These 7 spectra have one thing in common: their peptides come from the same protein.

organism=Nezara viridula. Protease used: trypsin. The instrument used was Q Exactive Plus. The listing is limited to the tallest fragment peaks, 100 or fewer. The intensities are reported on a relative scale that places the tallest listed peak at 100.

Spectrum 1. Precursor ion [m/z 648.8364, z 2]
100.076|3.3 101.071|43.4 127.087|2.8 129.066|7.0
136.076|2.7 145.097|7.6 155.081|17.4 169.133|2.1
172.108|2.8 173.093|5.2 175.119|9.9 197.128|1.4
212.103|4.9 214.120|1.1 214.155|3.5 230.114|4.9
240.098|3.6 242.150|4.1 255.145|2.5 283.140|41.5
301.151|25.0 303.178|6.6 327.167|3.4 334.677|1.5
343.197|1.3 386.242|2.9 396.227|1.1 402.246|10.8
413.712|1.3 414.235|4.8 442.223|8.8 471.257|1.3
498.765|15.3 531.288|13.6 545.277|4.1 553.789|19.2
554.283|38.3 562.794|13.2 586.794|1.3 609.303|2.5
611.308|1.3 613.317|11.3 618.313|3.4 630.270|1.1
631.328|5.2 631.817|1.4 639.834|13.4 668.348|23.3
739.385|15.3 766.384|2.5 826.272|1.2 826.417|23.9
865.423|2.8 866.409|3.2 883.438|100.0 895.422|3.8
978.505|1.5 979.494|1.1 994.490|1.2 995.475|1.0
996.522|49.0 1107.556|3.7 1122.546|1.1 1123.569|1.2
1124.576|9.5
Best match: ATQLGSAHEVQR [99%]
Fragment matches:
y1 175.119
y2 303.178
y3 402.246
y4 531.288
y5 668.348
y6 739.385
y7 826.417
y7^2+ 413.712
y8 883.438
y8^2+ 442.223
y9 996.522
y9^2+ 498.765
y10 1124.576
y10^2+ 562.794
y11^2+ 613.317
b2 173.093
b3 301.151
b4 414.235
b5 471.257
b8 766.384
b9 895.422
b10 994.490
b11 1122.546
y8-H2O 865.423
y8-NH3 866.409
y9-H2O 978.505
y9-NH3 979.494
y10-NH3 1107.556
y10-H2O^2+ 553.789
y10-NH3^2+ 554.283
b2-H2O 155.081
b3-H2O 283.140
b4-H2O 396.227
a2 145.097
a4 386.242
precursor-H2O^2+ 639.834
TQ-H2O internal 212.103
QL-CO internal 214.155
TQ internal 230.114
QL internal 242.150
TQL internal 343.197
imm(Q) 101.071

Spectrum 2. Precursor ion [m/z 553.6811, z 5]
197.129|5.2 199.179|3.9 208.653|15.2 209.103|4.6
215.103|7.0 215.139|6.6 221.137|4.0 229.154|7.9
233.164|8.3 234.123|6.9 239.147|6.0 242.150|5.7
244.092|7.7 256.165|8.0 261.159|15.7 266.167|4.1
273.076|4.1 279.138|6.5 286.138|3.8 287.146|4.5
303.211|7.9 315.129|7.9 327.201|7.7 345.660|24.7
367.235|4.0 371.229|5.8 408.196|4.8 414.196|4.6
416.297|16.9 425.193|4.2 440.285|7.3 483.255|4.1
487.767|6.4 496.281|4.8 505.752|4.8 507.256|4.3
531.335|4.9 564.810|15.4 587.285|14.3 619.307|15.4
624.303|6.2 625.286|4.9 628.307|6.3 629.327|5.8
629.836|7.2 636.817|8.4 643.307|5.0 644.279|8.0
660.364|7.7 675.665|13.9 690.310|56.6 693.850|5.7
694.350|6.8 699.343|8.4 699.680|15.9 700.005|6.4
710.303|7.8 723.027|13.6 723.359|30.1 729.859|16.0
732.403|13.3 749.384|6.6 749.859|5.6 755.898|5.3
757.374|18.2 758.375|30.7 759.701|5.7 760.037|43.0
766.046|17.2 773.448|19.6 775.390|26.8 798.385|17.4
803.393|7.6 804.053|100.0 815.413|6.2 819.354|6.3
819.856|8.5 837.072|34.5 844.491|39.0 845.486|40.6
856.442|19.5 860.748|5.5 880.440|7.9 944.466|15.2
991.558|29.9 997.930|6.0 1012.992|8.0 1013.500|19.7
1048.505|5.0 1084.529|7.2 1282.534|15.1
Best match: IAAVDQAAHQMIEEEHFAIEDIKR [99%]
Fragment matches:
y2 303.211
y3 416.297
y3^2+ 208.653
y4^2+ 266.167
y5 660.364
y6 773.448
y7 844.491
y8 991.558
y8^2+ 496.281
y9^2+ 564.810
y10^2+ 629.327
y11^2+ 693.850
y12^2+ 758.375
y14^2+ 880.440
y14^3+ 587.285
y15^2+ 944.466
y16^2+ 1012.992
y16^3+ 675.665
y17^2+ 1048.505
y17^3+ 699.343
y18^3+ 723.027
y20^3+ 804.053
y21^3+ 837.072
y22^3+ 860.748
b3 256.165
y8-NH3^2+ 487.767
y12-NH3^2+ 749.859
b8-NH3 723.359
AH internal 209.103
VD internal 215.103
AAV internal 242.150
DQ internal 244.092
AVD internal 286.138
DQA internal 315.129
QAAH internal 408.196
AVDQ internal 414.196
y11^2+ isotope 694.350
y17^3+ isotope 699.680
Further peaks fit a co-eluting peptide: SPSGSLDLVLPEMEGK, charge 3, m/z 553.62; its peaks: y6 690.310, b8 757.374, y7 803.393, b9 856.442

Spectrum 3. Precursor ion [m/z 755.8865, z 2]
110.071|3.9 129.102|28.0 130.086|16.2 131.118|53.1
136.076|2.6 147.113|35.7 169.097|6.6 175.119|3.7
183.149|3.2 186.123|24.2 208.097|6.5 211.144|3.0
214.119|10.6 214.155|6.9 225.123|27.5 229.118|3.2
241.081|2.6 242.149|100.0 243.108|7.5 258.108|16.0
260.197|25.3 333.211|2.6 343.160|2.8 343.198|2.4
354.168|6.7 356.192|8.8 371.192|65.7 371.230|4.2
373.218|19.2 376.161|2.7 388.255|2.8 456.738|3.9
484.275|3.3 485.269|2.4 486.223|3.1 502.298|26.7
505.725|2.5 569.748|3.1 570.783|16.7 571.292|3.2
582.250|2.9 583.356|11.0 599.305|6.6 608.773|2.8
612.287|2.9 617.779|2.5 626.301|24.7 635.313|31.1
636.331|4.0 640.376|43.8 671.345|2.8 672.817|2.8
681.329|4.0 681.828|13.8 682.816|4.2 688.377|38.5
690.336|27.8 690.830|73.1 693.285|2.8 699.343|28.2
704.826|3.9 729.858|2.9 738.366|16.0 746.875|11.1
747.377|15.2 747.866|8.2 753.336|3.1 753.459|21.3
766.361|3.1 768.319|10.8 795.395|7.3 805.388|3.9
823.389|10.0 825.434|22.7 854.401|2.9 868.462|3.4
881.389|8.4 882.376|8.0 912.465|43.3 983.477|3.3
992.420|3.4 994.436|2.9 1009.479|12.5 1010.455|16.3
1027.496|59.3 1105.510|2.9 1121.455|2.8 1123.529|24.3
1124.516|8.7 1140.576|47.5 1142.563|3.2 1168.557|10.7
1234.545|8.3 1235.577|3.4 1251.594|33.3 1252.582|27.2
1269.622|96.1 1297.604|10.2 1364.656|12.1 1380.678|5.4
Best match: IQELDSHWNQLK [99%]
Fragment matches:
y1 147.113
y2 260.197
y3 388.255
y4 502.298
y5 688.377
y6 825.434
y7 912.465
y7^2+ 456.738
y8 1027.496
y9 1140.576
y10 1269.622
y10^2+ 635.313
y11^2+ 699.343
b2 242.149
b3 371.192
b4 484.275
b5 599.305
b7 823.389
b8 1009.479
b11 1364.656
y1-H2O 129.102
y1-NH3 130.086
y3-NH3 371.230
y4-NH3 485.269
y5-NH3 671.345
y8-NH3 1010.455
y10-NH3 1252.582
y11-H2O^2+ 690.336
y11-NH3^2+ 690.830
b2-NH3 225.123
b3-NH3 354.168
b7-H2O 805.388
b9-H2O 1105.510
b10-NH3 1234.545
b10-NH3^2+ 617.779
a2 214.155
a3 343.198
a7 795.395
precursor-H2O^2+ 746.875
precursor-NH3^2+ 747.377
LD internal 229.118
NQ internal 243.108
QE internal 258.108
NQL internal 356.192
imm(H) 110.071
Further peaks fit a co-eluting peptide: NVEGQDMLYQSVK, charge 2, m/z 755.86; its peaks: b2 214.119, y3 333.211, b3 343.160, y7 868.462, y10 1168.557, y11 1297.604

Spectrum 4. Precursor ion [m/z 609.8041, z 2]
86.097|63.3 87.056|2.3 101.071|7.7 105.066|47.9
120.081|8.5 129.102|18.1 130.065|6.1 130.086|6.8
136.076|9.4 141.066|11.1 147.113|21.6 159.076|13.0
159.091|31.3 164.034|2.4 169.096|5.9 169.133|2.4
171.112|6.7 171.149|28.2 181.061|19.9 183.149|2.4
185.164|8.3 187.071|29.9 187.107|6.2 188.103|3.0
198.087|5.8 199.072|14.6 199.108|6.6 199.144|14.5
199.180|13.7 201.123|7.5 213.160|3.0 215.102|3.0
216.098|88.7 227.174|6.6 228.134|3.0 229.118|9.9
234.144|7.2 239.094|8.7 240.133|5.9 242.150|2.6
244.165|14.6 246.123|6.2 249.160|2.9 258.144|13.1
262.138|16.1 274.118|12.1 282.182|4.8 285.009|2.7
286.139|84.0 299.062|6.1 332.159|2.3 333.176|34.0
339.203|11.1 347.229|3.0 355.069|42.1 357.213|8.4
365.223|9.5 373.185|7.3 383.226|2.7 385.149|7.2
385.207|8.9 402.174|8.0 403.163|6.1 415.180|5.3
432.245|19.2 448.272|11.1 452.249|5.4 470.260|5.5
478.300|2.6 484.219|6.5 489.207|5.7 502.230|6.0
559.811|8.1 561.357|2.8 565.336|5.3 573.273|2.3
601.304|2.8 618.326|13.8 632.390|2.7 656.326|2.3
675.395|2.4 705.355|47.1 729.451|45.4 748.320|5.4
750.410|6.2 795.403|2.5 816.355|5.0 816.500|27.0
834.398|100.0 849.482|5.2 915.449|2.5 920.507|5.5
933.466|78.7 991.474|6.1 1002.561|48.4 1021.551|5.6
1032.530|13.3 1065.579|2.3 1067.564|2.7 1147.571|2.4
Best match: ADVVESWVADK [99%]
Fragment matches:
y1 147.113
y2 262.138
y3 333.176
y4 432.245
y5 618.326
y6 705.355
y7 834.398
y8 933.466
y9 1032.530
y10 1147.571
b2 187.071
b3 286.139
b4 385.207
y1-H2O 129.102
y1-NH3 130.086
y8-H2O 915.449
a2 159.076
a3 258.144
a4 357.213
SWV internal 373.185
ESW-H2O internal 385.149
ESW internal 403.163
VESW internal 502.230
imm(W) 159.091

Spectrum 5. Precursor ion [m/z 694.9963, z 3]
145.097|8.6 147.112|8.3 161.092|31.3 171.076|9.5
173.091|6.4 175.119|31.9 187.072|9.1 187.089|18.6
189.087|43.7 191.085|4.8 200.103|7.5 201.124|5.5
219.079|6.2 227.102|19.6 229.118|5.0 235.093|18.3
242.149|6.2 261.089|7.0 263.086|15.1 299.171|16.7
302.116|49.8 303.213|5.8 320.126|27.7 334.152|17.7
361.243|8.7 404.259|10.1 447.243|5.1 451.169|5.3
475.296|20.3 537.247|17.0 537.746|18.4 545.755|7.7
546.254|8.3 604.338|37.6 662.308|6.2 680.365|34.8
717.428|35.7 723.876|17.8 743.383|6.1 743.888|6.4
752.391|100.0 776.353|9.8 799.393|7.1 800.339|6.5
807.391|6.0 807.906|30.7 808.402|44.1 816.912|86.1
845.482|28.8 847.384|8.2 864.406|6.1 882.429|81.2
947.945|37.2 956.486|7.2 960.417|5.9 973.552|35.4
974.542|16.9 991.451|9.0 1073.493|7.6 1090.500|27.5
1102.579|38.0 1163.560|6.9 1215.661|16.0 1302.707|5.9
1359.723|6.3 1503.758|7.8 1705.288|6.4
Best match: TSMMEGSGSLEQQLEATKR [99%]
Fragment matches:
y1 175.119
y2 303.213
y3 404.259
y4 475.296
y5 604.338
y6 717.428
y7 845.482
y8 973.552
y9 1102.579
y10 1215.661
y11 1302.707
y12 1359.723
y12^2+ 680.365
y13^2+ 723.876
y14 1503.758
y14^2+ 752.391
y15^2+ 816.912
y16^2+ 882.429
y17^2+ 947.945
y18^2+ 991.451
b2 189.087
b3 320.126
b4 451.169
y14-H2O^2+ 743.383
y14-NH3^2+ 743.888
y15-H2O^2+ 807.906
y15-NH3^2+ 808.402
b2-H2O 171.076
b3-H2O 302.116
a2 161.092
AT-CO internal 145.097
AT internal 173.091
EG internal 187.072
SM-CO internal 191.085
SL internal 201.124
SM internal 219.079
MM-CO internal 235.093
QL internal 242.149
ME internal 261.089
MM internal 263.086

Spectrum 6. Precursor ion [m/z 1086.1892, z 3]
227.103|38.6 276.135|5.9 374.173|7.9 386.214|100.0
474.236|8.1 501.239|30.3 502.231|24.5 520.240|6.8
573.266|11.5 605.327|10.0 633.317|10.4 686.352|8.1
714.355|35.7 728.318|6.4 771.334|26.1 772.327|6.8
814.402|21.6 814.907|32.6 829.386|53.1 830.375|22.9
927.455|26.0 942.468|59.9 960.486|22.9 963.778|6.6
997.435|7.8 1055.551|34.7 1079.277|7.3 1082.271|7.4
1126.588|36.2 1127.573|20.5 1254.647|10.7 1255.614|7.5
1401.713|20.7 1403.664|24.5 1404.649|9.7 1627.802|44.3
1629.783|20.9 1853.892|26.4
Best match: ALGYDLPMVEEGQPEPEFQAILDNVDPNR [99%]
Fragment matches:
y3 386.214
y4 501.239
y6 714.355
y7 829.386
y8 942.468
y9 1055.551
y10 1126.588
y11 1254.647
y12 1401.713
y14 1627.802
y14^2+ 814.402
y16 1853.892
y16^2+ 927.455
b5 520.240
b6 633.317
b9 960.486
b13 1403.664
b5-H2O 502.231
a6 605.327
PE internal 227.103
FQ internal 276.135
PEF internal 374.173
PEFQA internal 573.266
PEFQAI internal 686.352
y14^2+ isotope 814.907

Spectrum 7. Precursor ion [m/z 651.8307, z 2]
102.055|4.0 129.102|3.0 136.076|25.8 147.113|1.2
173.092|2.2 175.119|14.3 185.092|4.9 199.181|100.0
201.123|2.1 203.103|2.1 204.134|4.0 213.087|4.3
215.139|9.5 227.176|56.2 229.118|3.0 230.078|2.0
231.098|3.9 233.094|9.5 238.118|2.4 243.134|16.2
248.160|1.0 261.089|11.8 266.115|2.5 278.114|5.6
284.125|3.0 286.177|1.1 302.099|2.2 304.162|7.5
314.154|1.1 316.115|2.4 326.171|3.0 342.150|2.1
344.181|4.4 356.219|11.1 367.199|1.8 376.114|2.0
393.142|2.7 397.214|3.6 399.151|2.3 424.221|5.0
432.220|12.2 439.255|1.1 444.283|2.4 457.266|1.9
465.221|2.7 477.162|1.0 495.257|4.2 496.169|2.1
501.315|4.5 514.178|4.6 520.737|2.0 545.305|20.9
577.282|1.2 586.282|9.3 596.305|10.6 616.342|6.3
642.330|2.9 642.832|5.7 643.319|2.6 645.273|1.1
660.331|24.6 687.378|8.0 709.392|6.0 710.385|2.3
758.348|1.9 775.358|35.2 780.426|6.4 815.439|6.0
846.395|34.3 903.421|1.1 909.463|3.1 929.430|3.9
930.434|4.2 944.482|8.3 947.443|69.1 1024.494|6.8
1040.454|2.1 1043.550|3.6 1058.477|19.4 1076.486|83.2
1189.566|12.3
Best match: ILETADDIQER [99%]
Fragment matches:
y1 175.119
y2 304.162
y3 432.220
y4 545.305
y5 660.331
y6 775.358
y7 846.395
y8 947.443
y9 1076.486
y10 1189.566
b2 227.176
b3 356.219
b4 457.266
y8-H2O 929.430
y8-H2O^2+ 465.221
y9-H2O 1058.477
y10-H2O^2+ 586.282
b4-H2O 439.255
a2 199.181
TA internal 173.092
DI-CO internal 201.123
ET-CO internal 203.103
ET-H2O internal 213.087
LE-CO internal 215.139
DI internal 229.118
ET internal 231.098
LE internal 243.134
ADD internal 302.099
LET-H2O internal 326.171
LET internal 344.181
imm(E) 102.055
y8-H2O isotope 930.434

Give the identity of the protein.
Spectrin alpha chain (NEZAVI_LOCUS11186, A0A9P0HHY6).